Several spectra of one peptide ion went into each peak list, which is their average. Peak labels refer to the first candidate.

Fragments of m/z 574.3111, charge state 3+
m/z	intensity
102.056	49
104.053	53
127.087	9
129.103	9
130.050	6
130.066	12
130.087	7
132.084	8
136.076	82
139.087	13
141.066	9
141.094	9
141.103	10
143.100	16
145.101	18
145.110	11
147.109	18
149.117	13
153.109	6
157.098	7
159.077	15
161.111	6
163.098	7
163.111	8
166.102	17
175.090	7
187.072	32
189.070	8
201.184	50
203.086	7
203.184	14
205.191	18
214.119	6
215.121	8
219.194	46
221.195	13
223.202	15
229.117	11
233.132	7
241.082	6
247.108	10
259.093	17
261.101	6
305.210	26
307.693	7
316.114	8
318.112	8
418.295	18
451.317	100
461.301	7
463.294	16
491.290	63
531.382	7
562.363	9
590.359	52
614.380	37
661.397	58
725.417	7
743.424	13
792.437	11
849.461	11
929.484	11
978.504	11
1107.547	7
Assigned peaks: 451.32 y1; 614.38 y2; 307.69 y2^2+; 743.42 y3; 929.48 y5; 491.29 b1; 590.36 b2; 661.40 b3; 792.44 b4; 849.46 b5; 978.50 b6; 1107.55 b7; 725.42 y3-18; 463.29 a1; 562.36 a2; 159.08 int. GE-28; 175.09 int. AM-28; 187.07 int. GE; 189.07 int. MG; 203.09 int. AM; 241.08 int. EE-18; 259.09 int. EE; 316.11 int. GEE; 318.11 int. MGE; 102.06 E immonium; 104.05 M immonium; 136.08 Y immonium; 305.21 intact tag
Ranking: {"[+304.2054]-WVAMGEEYK[+304.2054]": "99%"}
Chemical formula: C65[13C]14H121N17[15N]2O21S | Monoisotopic mass: 1719.9116 Da | Matched intensity: 62% | Bonds covered: 8 of 8 | From protein: Pyruvate formate-lyase 1-activating enzyme (pflA, P0A9N4) | Residues whose order the peaks leave open: none

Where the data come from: The biological source of the sample is Escherichia coli. The technique used to fragment the peptides was HCD.